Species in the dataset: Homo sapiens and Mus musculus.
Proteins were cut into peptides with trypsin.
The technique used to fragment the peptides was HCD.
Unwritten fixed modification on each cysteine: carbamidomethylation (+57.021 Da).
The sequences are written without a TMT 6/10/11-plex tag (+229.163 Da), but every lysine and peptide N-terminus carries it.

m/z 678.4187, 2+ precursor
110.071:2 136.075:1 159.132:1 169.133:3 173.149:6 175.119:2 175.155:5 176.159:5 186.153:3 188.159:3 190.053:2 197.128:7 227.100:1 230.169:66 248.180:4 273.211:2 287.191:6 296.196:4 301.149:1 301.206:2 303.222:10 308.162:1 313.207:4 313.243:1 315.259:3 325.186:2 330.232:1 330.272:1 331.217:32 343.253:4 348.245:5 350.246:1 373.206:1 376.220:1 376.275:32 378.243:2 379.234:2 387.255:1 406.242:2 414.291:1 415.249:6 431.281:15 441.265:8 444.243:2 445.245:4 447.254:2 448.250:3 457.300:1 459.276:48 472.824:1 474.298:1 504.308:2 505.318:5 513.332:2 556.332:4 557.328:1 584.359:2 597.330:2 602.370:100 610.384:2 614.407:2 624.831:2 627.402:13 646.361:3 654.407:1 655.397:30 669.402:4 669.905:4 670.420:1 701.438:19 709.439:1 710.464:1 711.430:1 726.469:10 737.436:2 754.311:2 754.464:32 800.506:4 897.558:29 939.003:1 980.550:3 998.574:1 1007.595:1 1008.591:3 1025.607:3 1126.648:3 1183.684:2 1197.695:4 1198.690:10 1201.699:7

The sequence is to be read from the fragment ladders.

The precursor at m/z 678.4187 with charge 2+ has a neutral mass of 1354.823 Da.

Series: y; read from: C-terminus; start: water plus a proton (19.018):
y1 376.275: +357.257 = K(+229.16)
y2 505.318: +129.043 = E
y3 602.370: +97.052 = P
y4 701.438: +99.068 = V
y5 800.506: +99.068 = V
y6 897.558: +97.052 = P
y7 1025.607: +128.049 = Q
End of the y ladder to MH+: 330.22 = T with the terminal +229.16

b fragments, read from the N-terminus, starting with one proton (1.007):
b1 331.217: +330.210 = T with the terminal +229.16
b2 459.276: +128.059 = Q
b3 556.332: +97.056 = P
b4 655.397: +99.065 = V
b5 754.464: +99.067 = V
b7 980.550: +226.086 = possibly E + P (order not shown)
Remaining mass between the last b ion and MH+ - H2O: 357.27 = K(+229.16)

Sequence matched: TQPVVPEK (theoretical mass 1354.823 Da).

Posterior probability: 99%
Fragment annotation: 169.133 = internal PV-CO; 197.128 = internal PV; 227.100 = internal PE; 230.169 = whole tag; 296.196 = internal PVV; 303.222 = a1; 325.186 = internal QPV; 331.217 = b1; 376.275 = y1; 431.281 = a2; 441.265 = b2-H2O; 459.276 = b2; 504.308 = y7-H2O^2; 505.318 = y2; 556.332 = b3; 584.359 = y3-H2O; 602.370 = y3; 627.402 = a4; 655.397 = b4; 669.905 = prec-NH3^2; 701.438 = y4; 726.469 = a5; 737.436 = b5-NH3; 754.464 = b5; 800.506 = y5; 897.558 = y6; 980.550 = b7; 1008.591 = y7-NH3; 1025.607 = y7